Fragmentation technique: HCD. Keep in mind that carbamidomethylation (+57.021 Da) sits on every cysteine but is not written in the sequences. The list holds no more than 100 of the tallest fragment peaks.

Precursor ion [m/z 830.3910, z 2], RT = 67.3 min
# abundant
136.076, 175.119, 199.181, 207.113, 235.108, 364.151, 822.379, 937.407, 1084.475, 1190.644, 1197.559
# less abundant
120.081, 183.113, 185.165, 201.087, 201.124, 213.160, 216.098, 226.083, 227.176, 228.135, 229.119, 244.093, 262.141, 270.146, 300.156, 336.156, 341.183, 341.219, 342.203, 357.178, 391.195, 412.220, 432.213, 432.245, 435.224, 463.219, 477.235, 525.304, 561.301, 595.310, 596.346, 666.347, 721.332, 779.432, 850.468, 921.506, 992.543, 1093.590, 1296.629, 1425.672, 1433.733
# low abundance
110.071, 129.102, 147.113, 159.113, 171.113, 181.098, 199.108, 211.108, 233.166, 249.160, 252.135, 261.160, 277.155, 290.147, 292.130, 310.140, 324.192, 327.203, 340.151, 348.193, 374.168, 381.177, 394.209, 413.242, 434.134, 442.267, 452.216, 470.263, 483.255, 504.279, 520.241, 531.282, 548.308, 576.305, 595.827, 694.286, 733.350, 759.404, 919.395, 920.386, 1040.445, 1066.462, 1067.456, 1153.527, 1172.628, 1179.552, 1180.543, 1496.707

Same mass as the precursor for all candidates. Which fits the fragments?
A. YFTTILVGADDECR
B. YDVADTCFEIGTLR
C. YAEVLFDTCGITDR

YAEVLFDTCGITDR, candidate C.

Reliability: near certain, 99%
Marked peaks: 120.081 -> immonium F; 136.076 -> immonium Y; 171.113 -> GI internal; 175.119 -> y(1); 185.165 -> VL-CO internal; 201.087 -> AE internal; 201.124 -> EV-CO internal; 207.113 -> a(2); 211.108 -> EV-H2O internal; 213.160 -> VL internal; 229.119 -> EV internal; 233.166 -> LF-CO internal; 235.108 -> b(2); 261.160 -> LF internal; 290.147 -> y(2); 300.156 -> AEV internal; 324.192 -> EVL-H2O internal; 336.156 -> a(3); 342.203 -> EVL internal; 364.151 -> b(3); 374.168 -> y(3)-NH3; 391.195 -> y(3); 413.242 -> AEVL internal; 434.134 -> DTCG internal; 435.224 -> a(4); 463.219 -> b(4); 477.235 -> LFDT internal; 504.279 -> y(4); 548.308 -> a(5); 561.301 -> y(5); 576.305 -> b(5); 721.332 -> y(6); 822.379 -> y(7); 919.395 -> y(8)-H2O; 920.386 -> y(8)-NH3; 937.407 -> y(8); 1066.462 -> y(9)-H2O; 1067.456 -> y(9)-NH3; 1084.475 -> y(9); 1179.552 -> y(10)-H2O; 1180.543 -> y(10)-NH3; 1197.559 -> y(10); 1296.629 -> y(11); 1425.672 -> y(12); 1496.707 -> y(13)